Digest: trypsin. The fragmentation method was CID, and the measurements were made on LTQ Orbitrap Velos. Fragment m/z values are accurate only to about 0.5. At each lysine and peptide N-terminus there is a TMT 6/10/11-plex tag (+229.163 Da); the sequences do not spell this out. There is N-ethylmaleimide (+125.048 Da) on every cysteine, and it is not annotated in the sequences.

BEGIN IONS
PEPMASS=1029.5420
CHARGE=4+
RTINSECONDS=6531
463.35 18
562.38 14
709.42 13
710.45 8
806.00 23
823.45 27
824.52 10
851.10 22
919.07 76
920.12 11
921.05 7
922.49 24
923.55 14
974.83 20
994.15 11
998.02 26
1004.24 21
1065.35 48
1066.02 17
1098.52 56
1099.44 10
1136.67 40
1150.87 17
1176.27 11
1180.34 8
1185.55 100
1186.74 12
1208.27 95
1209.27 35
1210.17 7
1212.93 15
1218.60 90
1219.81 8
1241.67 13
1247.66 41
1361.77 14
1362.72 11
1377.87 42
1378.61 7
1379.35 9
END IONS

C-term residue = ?
K, that is, lysine.

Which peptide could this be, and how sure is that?
  KQGSTTDNACHLFAELDPNQPASAIVNFVSK (confidence 99%)

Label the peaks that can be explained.
y2 +SK 463.35 | y3 +V 562.38 | y4 +F 709.42 | y5 +N 823.45 | y6 +V 922.49 | y14++ 851.10 | b13++ 994.15 | b16++ +AEL 1150.87 | b17++ +D 1208.27 | b17+++ 806.00 | b26+++ 1098.52 | b27+++ +N 1136.67 | b28+++ +F 1185.55 | b29+++ +V 1218.60 | y22+++ or b20+++ 919.07 | y18++ or b25+++ 1065.35 | y11 or b9 1361.77 | y22++ or b20++ 1377.87 | y5 isotope 824.52 | y6 isotope 923.55

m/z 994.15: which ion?
m/z 994.15 is assigned as b13++, that is, the first 13 residues (KQGSTTDNACHLF), charge 2+.